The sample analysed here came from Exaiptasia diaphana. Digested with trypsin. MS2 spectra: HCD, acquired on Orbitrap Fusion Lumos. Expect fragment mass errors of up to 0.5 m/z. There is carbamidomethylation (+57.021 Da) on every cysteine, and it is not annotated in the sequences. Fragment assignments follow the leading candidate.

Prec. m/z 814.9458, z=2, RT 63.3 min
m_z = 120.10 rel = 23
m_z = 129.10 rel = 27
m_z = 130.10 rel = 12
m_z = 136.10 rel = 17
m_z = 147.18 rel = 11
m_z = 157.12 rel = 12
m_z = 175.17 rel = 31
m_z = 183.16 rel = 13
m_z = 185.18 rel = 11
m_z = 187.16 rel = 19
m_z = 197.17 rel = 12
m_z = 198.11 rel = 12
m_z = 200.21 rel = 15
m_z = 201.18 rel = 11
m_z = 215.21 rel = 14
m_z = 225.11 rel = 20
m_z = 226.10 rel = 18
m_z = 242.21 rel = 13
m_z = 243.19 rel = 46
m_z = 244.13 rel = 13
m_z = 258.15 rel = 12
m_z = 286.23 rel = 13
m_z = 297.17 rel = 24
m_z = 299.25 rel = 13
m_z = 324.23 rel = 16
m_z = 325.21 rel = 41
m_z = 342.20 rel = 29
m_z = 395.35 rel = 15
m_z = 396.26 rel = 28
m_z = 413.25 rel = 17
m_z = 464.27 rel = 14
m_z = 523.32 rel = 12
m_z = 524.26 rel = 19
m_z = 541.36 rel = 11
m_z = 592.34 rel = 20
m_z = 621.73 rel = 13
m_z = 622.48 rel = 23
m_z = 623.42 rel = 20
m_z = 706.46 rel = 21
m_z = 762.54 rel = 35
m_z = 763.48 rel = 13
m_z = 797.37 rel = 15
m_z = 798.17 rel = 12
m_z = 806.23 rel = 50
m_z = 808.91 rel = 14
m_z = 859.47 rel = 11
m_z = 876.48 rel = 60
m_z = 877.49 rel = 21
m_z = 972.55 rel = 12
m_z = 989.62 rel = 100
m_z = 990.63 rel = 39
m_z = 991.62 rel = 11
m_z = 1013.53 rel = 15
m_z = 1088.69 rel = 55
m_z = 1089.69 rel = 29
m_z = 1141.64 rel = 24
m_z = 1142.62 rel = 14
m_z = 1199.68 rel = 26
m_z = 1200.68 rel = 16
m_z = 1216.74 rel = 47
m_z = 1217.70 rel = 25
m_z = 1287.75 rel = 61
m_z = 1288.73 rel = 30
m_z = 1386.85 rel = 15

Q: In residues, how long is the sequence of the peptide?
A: The peptide is 15 residues long.

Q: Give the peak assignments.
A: 175.17 = y1 +R, 464.27 = y4 +AFA, 592.34 = y5 +Q, 762.54 = y7 +GI, 876.48 = y8 +N, 989.62 = y9 +L, 1088.69 = y10 +V, 1216.74 = y11 +Q, 1287.75 = y12 +A, 1386.85 = y13 +V, 243.19 = b2 +QN, 342.20 = b3 +V, 413.25 = b4 +A, 541.36 = b5 +Q, 157.12 = y1-H2O, 859.47 = y8-NH3, 972.55 = y9-NH3, 1199.68 = y11-NH3, 225.11 = b2-H2O, 324.23 = b3-H2O, 325.21 = b3-NH3, 395.35 = b4-H2O, 396.26 = b4-NH3, 523.32 = b5-H2O, 524.26 = b5-NH3, 622.48 = b6-H2O, 215.21 = a2, 806.23 = precursor-H2O 2+, 120.10 = imm(F), 763.48 = y7 isotope, 877.49 = y8 isotope, 990.63 = y9 isotope, 1089.69 = y10 isotope, 1200.68 = y11-NH3 isotope, 1217.70 = y11 isotope, 1288.73 = y12 isotope

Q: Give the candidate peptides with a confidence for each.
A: {"QNVAQVLNGIQAFAR": 0.99}